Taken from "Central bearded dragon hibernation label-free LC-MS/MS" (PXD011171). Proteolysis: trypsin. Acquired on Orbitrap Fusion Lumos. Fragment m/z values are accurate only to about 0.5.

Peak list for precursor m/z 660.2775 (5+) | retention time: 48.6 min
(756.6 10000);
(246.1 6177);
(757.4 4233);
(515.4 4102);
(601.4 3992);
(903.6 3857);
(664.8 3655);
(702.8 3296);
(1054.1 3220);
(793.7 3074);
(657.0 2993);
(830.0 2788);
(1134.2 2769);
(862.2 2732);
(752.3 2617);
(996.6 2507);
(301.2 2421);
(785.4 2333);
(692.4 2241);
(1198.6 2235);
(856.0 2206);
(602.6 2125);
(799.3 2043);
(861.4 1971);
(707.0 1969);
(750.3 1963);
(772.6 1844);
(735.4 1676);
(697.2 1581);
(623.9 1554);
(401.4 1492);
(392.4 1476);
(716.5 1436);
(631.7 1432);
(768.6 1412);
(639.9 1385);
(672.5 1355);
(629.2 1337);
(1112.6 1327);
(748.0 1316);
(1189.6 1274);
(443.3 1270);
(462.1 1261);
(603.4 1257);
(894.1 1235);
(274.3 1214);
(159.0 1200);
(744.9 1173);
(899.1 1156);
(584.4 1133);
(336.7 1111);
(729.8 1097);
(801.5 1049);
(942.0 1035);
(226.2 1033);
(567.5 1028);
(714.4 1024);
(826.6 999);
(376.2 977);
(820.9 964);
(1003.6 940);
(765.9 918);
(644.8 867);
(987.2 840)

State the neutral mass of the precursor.
Using (m/z − 1.00728) × 5, the mass is 3296.351 Da.

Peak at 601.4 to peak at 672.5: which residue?
The gap equals 71.1 and corresponds to alanine (A), which has a residue mass of 71.0.

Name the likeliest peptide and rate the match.
* C[Carbamidomethyl]LSNKLWEC[Carbamidomethyl]DGEFDC[Carbamidomethyl]HDQSDEAPKNSR (99%)

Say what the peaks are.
{"159.0": "W immonium", "246.1": "a2", "274.3": "b2", "301.2": "y5++", "336.7": "y6++", "376.2": "y3", "401.4": "y7++", "515.4": "y13+++", "601.4": "y5", "623.9": "y11++", "657.0": "prec-H2O^5", "664.8": "y17+++", "672.5": "y6", "692.4": "y12++", "716.5": "b6", "756.6": "y19+++", "765.9": "b18+++", "772.6": "y13++", "801.5": "y7", "830.0": "y14++", "861.4": "y21+++", "903.6": "y15++", "942.0": "y23+++", "996.6": "y17++", "1003.6": "y9", "1054.1": "y18++", "1134.2": "y19++", "1198.6": "y20++"}